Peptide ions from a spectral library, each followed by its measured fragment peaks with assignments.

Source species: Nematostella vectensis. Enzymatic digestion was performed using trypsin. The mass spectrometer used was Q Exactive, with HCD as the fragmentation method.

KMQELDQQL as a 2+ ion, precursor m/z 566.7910
84.045 53 imm(E-H2O)
84.082 25 imm(K-NH3)
86.097 100 imm(L/I)
97.722 15
101.072 49 imm(Q)
102.056 14 imm(E)
120.081 5
129.066 13
129.103 37
130.050 4
132.103 22 y1
133.044 6
133.061 6
136.076 15
147.076 5
147.113 6
159.092 4
169.098 4
173.129 4
175.121 5
185.165 12
195.112 5
197.130 25
201.124 23
212.141 5
215.139 5
216.100 5
225.124 5
229.117 10
232.112 27
240.098 17
241.083 4
242.151 27 y2-H2O
243.134 49 y2-NH3
244.093 24
260.107 16
260.161 17 y2
286.176 4
354.167 20
355.126 4
357.176 4 internal LDQ
358.208 7
359.174 4
371.191 17 y3-NH3
373.183 4 b6^2
376.223 4
388.201 15 b3
437.208 4 b7^2
451.182 5
469.197 7
517.243 15 b4
544.308 12
548.304 6
630.329 29 b5
647.369 5
660.361 4
727.338 7 b6-H2O
745.363 41 b6
762.384 12
775.429 6
871.475 4
873.410 19 b7
985.418 4
1001.468 6 b8
P(correct): 99%